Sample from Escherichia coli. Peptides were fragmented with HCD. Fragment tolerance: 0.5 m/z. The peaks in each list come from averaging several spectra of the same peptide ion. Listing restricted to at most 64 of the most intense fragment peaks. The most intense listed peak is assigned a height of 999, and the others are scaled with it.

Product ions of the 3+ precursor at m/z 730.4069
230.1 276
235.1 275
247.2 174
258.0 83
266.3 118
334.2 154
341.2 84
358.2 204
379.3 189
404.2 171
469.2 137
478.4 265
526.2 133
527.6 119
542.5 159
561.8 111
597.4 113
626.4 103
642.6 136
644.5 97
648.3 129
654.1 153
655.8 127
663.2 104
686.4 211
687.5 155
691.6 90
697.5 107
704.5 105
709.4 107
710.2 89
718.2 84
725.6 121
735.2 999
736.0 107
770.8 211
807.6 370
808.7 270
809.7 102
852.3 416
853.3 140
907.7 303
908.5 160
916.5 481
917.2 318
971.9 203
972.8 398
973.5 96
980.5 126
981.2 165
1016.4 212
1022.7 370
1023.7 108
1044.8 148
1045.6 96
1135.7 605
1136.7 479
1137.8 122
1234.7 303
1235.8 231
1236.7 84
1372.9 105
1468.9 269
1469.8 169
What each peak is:
y_3 +L[Label:13C(6)]IK 379.3
y_5 +AF 597.4
y_7 +PL 807.6
y_7^2 404.2
y_9 +NT 1022.7
y_10 +I 1135.7
y_11 +V 1234.7
y_12^2 +H 686.4
y_13 +P 1468.9
y_13^2 735.2
y_14^2 +A 770.8
y_15^2 +Y 852.3
y_16^2 +E 916.5
y_17^2 +Q 980.5
y_17^3 654.1
y_18^2 +A 1016.4
y_19^2 +G 1044.8
b_3 +TGA 230.1
b_4 +Q 358.2
b_9^2 478.4
y_16-H2O^2 907.7
b_4-NH3 341.2
y_9 13C 1023.7
y_10 13C 1136.7
y_11 13C 1235.8
y_13 13C 1469.8
Best candidate: TGAQEYAPHVINTPLAFL[Label:13C(6)]IK
How sure: very strong
PTMs: a heavy SILAC label on L18
Molecular formula: C96[13C]6H159N25O28
Theoretical neutral mass: 2188.1988 Da
Explained intensity: 58%
Cleavages seen: 14 of 19
Source protein: Penicillin-binding protein 1A (mrcA, P02918)
Species: Escherichia coli